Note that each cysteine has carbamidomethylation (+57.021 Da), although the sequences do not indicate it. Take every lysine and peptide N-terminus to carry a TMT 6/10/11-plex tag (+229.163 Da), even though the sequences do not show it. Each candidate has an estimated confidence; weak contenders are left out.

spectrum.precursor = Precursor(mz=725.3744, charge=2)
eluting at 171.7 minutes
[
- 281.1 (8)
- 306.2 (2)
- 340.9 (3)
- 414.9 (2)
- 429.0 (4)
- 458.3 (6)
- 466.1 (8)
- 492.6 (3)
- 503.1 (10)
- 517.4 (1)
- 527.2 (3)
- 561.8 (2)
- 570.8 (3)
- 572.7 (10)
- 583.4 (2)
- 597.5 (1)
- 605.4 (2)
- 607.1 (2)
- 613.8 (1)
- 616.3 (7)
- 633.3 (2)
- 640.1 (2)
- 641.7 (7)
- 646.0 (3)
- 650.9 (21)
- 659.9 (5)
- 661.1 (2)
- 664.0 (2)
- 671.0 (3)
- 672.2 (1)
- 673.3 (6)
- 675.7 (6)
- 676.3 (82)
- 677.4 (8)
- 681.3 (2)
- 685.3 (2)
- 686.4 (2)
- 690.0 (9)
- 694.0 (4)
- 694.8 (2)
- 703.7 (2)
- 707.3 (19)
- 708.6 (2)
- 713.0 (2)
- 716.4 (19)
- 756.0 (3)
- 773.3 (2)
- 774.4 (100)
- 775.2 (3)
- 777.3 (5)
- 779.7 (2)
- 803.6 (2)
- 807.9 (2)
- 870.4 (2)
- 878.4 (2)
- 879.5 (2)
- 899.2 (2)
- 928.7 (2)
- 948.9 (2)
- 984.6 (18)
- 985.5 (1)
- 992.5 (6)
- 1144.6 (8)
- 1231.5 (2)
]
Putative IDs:
- DINTTPICSSL [high]
Mods: only the fixed ones
Chemical formula: C58[13C]4H105N14[15N]O22S
Monoisotopic mass: 1448.7384 Da
Cleavages seen: 6 of 10
Organism: Rattus norvegicus
Order not fixed by the main ion series: D1-I2, P6-I7, S9-L11
Ions assigned:
306.2	y3+
458.3	b2+
466.1	y4+
673.3	b4+
676.3	y6+
677.4	y6+ isotope
716.4	parent-H2O++
774.4	b5+
775.2	b5+ isotope
777.3	y7+
878.4	y8+
984.6	b7+
985.5	b7+ isotope
992.5	y9+
1144.6	b8+

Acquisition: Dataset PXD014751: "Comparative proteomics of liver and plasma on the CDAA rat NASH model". The biological material was derived from Rattus norvegicus. Liver homogenised, or plasma depleted of six abundant proteins; SDS denaturation, TCEP/iodoacetamide, acetone precipitation, trypsin/LysC digest, TMT labelling, high-pH reversed-phase fractionation into 8 fractions; nanoLC C18 75 cm, Orbitrap Fusion Lumos SPS-MS3. Sample details: strain: Han Wistar (RjHan:WI); time: 12 weeks on diet; diet: CDAA and CSAA animals mixed in one TMT plex. Digestion enzyme: trypsin. Run on Orbitrap Fusion Lumos, fragmented with CID. Fragments were measured at unit resolution, so match them within 0.5 m/z.